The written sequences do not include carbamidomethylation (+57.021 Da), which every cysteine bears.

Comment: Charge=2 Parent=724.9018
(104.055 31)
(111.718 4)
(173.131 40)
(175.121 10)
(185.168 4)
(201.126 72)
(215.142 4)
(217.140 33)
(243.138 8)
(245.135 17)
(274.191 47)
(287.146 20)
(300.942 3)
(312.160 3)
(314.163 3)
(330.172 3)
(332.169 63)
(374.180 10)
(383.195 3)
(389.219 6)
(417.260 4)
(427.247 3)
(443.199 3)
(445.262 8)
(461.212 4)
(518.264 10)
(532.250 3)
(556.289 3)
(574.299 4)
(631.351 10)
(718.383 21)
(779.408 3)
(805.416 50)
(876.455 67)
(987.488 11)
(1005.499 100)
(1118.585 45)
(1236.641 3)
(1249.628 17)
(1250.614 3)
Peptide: VLSEQLLEMSTAK 60%
Labelled peaks: y7+ at 779.408, y2-NH3+ at 201.126, a2+ at 185.168, immonium M at 104.055

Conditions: The sample: material: bacterial cells; medium: meat simulation medium; time: exponential growth phase. The digest was prepared with trypsin. The spectra come from Q Exactive HF-X, and fragmentation was by HCD.